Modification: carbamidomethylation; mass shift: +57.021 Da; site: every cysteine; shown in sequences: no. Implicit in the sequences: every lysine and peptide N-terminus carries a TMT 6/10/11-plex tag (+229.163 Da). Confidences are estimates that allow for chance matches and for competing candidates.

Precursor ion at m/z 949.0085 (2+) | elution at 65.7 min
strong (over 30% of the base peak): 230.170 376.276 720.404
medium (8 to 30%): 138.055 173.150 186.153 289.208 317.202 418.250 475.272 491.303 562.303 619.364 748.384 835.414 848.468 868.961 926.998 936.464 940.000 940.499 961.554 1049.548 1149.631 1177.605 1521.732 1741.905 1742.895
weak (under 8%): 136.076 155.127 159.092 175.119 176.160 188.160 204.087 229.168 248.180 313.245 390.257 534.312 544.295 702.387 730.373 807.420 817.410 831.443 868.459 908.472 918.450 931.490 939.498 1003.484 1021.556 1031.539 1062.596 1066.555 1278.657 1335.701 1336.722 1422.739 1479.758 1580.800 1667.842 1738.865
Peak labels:
y1: 376.276
y2: 491.303
y3: 619.364
y4: 720.404
y5: 848.468
y6: 961.554
y7: 1062.596
y8: 1149.631
y9: 1335.701
y10: 1422.739
y11: 1479.758
y12: 1580.800
b1: 317.202
b2: 418.250
b3: 475.272
b4: 562.303
b5: 748.384
b6: 835.414
b7: 936.464
b8: 1049.548
b9: 1177.605
b10: 1278.657
b12: 1521.732
y5-NH3: 831.443
b4-H2O: 544.295
b5-H2O: 730.373
b6-H2O: 817.410
b7-H2O: 918.450
b8-H2O: 1031.539
a1: 289.208
a2: 390.257
a4: 534.312
a6: 807.420
a7: 908.472
a8: 1021.556
precursor-H2O++: 940.000
precursor-NH3++: 940.499
Imm-W: 159.092
intact tag: 230.170
Call: STGSWSTLQTQDK
P(correct): 0.99
Also possible: nothing close
Modifications: only the fixed ones
Calculated monoisotopic mass: 1895.9995 Da
Error: +1.6 ppm
Matched intensity: 78%
Bond coverage: 12 of 12
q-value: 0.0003
Stretches of unproven order: none

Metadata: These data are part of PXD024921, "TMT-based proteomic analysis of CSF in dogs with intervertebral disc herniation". Organism of origin: Canis lupus familiaris. Experimental condition: material: cerebrospinal fluid; multiplexed groups: intervertebral disc herniation and healthy control, with pooled internal standard. Proteins were proteolysed with trypsin. For these measurements the instrument was Q Exactive Plus.